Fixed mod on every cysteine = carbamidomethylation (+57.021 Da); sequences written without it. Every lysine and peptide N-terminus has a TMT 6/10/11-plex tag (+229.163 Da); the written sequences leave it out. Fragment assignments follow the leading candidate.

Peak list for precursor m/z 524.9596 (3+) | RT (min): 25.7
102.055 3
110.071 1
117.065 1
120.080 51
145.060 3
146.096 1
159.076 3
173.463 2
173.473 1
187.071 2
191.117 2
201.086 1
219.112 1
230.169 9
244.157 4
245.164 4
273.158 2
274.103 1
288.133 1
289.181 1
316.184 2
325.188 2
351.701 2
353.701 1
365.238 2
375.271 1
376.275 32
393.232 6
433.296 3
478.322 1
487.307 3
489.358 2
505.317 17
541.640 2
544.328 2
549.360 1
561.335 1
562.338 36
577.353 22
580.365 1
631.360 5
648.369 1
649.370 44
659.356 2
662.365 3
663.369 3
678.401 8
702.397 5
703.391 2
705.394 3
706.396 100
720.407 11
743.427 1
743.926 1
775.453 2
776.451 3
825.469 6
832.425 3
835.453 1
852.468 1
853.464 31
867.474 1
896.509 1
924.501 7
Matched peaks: 376.275 -> y1+ +K, 505.317 -> y2+ +E, 562.338 -> y3+ +G, 649.370 -> y4+ +S, 325.188 -> y4++, 720.407 -> y5+ +A, 867.474 -> y6+ +F, 393.232 -> b1+ +Y, 577.353 -> b3+ +LA, 706.396 -> b4+ +E, 853.464 -> b5+ +F, 924.501 -> b6+ +A, 487.307 -> y2-H2O+, 244.157 -> y2-H2O++, 544.328 -> y3-H2O+, 273.158 -> y3-NH3++, 631.360 -> y4-H2O+, 316.184 -> y4-H2O++, 702.397 -> y5-H2O+, 351.701 -> y5-H2O++, 835.453 -> b5-H2O+, 365.238 -> a1+, 478.322 -> a2+, 549.360 -> a3+, 678.401 -> a4+, 825.469 -> a5+, 896.509 -> a6+, 117.065 -> SG-CO internal, 145.060 -> SG internal, 159.076 -> AS internal, 187.071 -> GE internal, 191.117 -> FA-CO internal, 201.086 -> AE internal, 219.112 -> FA internal, 274.103 -> SGE internal, 102.055 -> imm(E), 120.080 -> imm(F), 230.169 -> whole tag
ID: YLAEFASGEK
How sure: 0.99
Mods: only the fixed ones | Elemental formula: C67[13C]8H115N13[15N]2O21 | Monoisotopic mass: 1571.8601 Da | Mass error: -2.0 ppm | Share of listed intensity explained: 89% | Bonds covered: 8 of 9 | Protein match: 14-3-3 domain-containing protein (CTHT_0054160, G0SBN0) | Taxon: Chaetomium thermophilum

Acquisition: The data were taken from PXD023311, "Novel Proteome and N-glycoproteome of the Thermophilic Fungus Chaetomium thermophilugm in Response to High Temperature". Organism(s): Thermochaetoides thermophila. The proteins were cleaved with trypsin. The spectra come from Q Exactive Plus, and fragmentation was by HCD.